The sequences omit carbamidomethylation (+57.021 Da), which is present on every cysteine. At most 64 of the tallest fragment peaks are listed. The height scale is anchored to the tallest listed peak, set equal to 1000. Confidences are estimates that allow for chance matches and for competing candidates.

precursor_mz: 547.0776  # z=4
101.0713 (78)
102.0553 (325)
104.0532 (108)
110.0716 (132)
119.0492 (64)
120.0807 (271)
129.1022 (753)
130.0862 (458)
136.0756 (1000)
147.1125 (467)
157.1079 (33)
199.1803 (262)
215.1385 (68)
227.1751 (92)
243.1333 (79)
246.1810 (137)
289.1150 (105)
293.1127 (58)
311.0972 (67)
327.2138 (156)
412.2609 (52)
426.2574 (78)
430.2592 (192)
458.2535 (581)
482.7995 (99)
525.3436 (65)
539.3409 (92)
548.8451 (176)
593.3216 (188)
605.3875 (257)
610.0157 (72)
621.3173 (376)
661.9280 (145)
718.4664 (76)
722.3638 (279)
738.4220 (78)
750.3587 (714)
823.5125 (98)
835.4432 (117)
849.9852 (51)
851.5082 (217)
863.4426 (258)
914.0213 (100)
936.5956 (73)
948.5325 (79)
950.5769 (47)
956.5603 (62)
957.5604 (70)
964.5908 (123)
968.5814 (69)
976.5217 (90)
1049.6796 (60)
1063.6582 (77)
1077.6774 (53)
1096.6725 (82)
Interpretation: RLGMYELLLKVRPEQLVK, 0.99
Intensity explained: 82% | Backbone bonds with an ion: 12 of 17 | Protein match: Inter alpha-trypsin inhibitor, heavy chain 4 (Itih4, F7EYF5) | Neutral mass: 2184.281 Da | Order not shown by the fragments: R1-G3, V11-E14
Assigned peaks:
101.0713 (78) imm(Q)
102.0553 (325) imm(E)
104.0532 (108) imm(M)
110.0716 (132) none
119.0492 (64) none
120.0807 (271) none
129.1022 (753) y1-H2O
130.0862 (458) y1-NH3
136.0756 (1000) imm(Y)
147.1125 (467) y1
157.1079 (33) none
199.1803 (262) internal LL-CO
215.1385 (68) internal EL-CO
227.1751 (92) internal LL
243.1333 (79) internal EL
246.1810 (137) y2
289.1150 (105) none
293.1127 (58) internal YE
311.0972 (67) none
327.2138 (156) b3
412.2609 (52) none
426.2574 (78) y7-H2O^2
430.2592 (192) a4
458.2535 (581) b4
482.7995 (99) none
525.3436 (65) none
539.3409 (92) none
548.8451 (176) y9^2
593.3216 (188) a5
605.3875 (257) y10^2
610.0157 (72) none
621.3173 (376) b5
661.9280 (145) y11^2
718.4664 (76) y12^2
722.3638 (279) a6
738.4220 (78) none
750.3587 (714) b6
823.5125 (98) none
835.4432 (117) a7
849.9852 (51) b14^2
851.5082 (217) y7-H2O
863.4426 (258) b7
914.0213 (100) b15^2
936.5956 (73) none
948.5325 (79) a8
950.5769 (47) y8-H2O
956.5603 (62) none
957.5604 (70) none
964.5908 (123) none
968.5814 (69) y8
976.5217 (90) b8
1049.6796 (60) none
1063.6582 (77) none
1077.6774 (53) none
1096.6725 (82) y9

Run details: The material is from Rattus norvegicus. Sample details: method: nanoLC-MS/MS, data-dependent acquisition, label-free. The enzyme used for digestion was trypsin.